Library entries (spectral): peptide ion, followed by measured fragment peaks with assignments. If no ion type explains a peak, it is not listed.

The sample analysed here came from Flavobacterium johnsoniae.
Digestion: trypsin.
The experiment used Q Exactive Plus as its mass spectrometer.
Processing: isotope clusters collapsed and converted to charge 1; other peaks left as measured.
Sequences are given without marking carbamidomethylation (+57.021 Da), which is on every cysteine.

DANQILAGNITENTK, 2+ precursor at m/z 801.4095
x=129.102, rel_int=6, ion=y1-H2O
x=130.086, rel_int=7, ion=y1-NH3
x=147.112, rel_int=6, ion=y1
x=157.133, rel_int=2, ion=internal LA-CO
x=159.076, rel_int=8, ion=a2
x=185.129, rel_int=2, ion=internal LA
x=187.071, rel_int=9, ion=b2
x=216.098, rel_int=8, ion=internal NT
x=243.108, rel_int=17, ion=internal NQ
x=301.113, rel_int=10, ion=b3
x=314.143, rel_int=3, ion=internal ANQ
x=356.192, rel_int=6, ion=internal NQI
x=362.202, rel_int=6, ion=y3
x=412.148, rel_int=7, ion=b4-NH3
x=429.172, rel_int=39, ion=b4
x=491.246, rel_int=2, ion=y4
x=525.228, rel_int=7, ion=b5-NH3
x=542.257, rel_int=21, ion=b5
x=592.293, rel_int=12, ion=y5
x=655.340, rel_int=2, ion=b6
x=705.377, rel_int=4, ion=y6
x=819.424, rel_int=5, ion=y7
x=858.424, rel_int=2, ion=y8-H2O
x=876.440, rel_int=43, ion=y8
x=947.477, rel_int=47, ion=y9
x=1043.538, rel_int=7, ion=y10-NH3
x=1060.561, rel_int=100, ion=y10
x=1173.643, rel_int=21, ion=y11
Posterior probability: 0.99